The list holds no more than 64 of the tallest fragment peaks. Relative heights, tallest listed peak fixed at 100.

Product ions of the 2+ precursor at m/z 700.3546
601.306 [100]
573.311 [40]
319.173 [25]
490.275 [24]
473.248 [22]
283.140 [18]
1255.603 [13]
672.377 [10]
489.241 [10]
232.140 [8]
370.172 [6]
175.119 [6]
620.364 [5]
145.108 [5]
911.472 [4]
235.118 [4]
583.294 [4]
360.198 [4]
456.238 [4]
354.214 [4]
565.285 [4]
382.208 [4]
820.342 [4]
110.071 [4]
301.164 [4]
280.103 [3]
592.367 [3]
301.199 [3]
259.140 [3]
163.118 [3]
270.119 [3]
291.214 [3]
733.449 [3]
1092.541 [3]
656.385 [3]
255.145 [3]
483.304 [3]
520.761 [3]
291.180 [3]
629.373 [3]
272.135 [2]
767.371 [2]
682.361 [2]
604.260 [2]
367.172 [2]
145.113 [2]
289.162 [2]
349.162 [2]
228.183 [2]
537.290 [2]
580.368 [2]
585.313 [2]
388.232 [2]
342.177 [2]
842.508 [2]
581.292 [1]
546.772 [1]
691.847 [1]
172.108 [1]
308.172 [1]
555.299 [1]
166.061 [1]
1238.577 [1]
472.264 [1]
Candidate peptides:
1) (+144.10)-YK(+144.10)SEDEANR: 90%
Mods: an iTRAQ 4-plex tag on the N-terminus and an iTRAQ 4-plex tag on K2
Formula: C53[13C]6H94N16[15N]2O21
Monoisotopic mass: 1398.6983 Da
Precursor mass error: -2.6 ppm
Explained intensity: 13%
Backbone bonds with an ion: 7 of 8
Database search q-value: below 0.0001
Observed mass: 1398.695 Da
Peak identities:
601.306 [100] none
573.311 [40] none
319.173 [25] none
490.275 [24] none
473.248 [22] none
283.140 [18] none
1255.603 [13] none
672.377 [10] none
489.241 [10] y4
232.140 [8] none
370.172 [6] none
175.119 [6] y1
620.364 [5] none
145.108 [5] tag ion
911.472 [4] b5
235.118 [4] none
583.294 [4] none
360.198 [4] y3
456.238 [4] b5²⁺
354.214 [4] none
565.285 [4] none
382.208 [4] none
820.342 [4] y7
110.071 [4] none
301.164 [4] none
280.103 [3] none
592.367 [3] none
301.199 [3] none
259.140 [3] none
163.118 [3] none
270.119 [3] none
291.214 [3] none
733.449 [3] none
1092.541 [3] y8
656.385 [3] none
255.145 [3] none
483.304 [3] none
520.761 [3] b6²⁺
291.180 [3] none
629.373 [3] none
272.135 [2] y2-NH3
767.371 [2] none
682.361 [2] none
604.260 [2] y5
367.172 [2] none
145.113 [2] none
289.162 [2] y2
349.162 [2] none
228.183 [2] none
537.290 [2] none
580.368 [2] b2
585.313 [2] none
388.232 [2] none
342.177 [2] none
842.508 [2] none
581.292 [1] none
546.772 [1] y8²⁺
691.847 [1] parent-NH3²⁺
172.108 [1] none
308.172 [1] b1
555.299 [1] none
166.061 [1] none
1238.577 [1] none
472.264 [1] none

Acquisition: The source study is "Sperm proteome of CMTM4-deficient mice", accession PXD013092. Sample origin: Mus musculus. Cleaved with trypsin. Instrument used: Q Exactive.